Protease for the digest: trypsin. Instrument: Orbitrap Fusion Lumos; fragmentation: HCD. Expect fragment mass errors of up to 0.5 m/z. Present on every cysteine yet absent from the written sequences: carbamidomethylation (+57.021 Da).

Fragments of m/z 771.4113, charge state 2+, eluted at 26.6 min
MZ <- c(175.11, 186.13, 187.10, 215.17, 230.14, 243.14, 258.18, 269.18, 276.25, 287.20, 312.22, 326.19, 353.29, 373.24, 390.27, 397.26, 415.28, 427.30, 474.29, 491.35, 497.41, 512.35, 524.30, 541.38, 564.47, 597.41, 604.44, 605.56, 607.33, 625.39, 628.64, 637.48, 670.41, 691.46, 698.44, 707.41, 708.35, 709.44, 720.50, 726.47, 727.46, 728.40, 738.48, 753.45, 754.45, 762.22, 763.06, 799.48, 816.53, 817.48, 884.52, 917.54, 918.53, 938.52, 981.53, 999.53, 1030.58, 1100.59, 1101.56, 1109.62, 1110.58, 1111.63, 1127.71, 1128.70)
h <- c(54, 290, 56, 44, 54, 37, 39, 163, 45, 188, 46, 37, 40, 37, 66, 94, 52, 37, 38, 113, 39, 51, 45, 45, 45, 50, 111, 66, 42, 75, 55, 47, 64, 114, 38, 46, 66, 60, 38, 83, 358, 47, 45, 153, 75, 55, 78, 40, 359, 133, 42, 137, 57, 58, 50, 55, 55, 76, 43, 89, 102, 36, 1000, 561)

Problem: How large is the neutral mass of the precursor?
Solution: 1540.808 Da, the result of (m/z minus 1.00728) times 2.

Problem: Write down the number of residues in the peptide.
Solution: A total of 15 residues.

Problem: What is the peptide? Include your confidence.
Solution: GATGKPLTPDITNEK
P(correct): 99%
Not ruled out: -

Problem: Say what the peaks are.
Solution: {"230.14": "b3", "258.18": "y2-H2O", "269.18": "b4-H2O", "276.25": "y2", "287.20": "b4", "373.24": "y3-NH3", "390.27": "y3", "397.26": "b5-H2O", "415.28": "b5", "474.29": "y4-NH3", "491.35": "y4", "512.35": "b6", "564.47": "y10²⁺", "597.41": "a7", "604.44": "y5", "607.33": "b7-H2O", "625.39": "b7", "707.41": "y13²⁺", "726.47": "b8", "799.48": "y7-NH3", "816.53": "y7", "817.48": "y7 M+1", "917.54": "y8", "918.53": "y8 M+1", "938.52": "b10", "1030.58": "y9", "1109.62": "y10-H2O", "1110.58": "y10-NH3", "1111.63": "y10-NH3 M+1", "1127.71": "y10", "1128.70": "y10 M+1"}

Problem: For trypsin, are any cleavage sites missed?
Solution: There are none.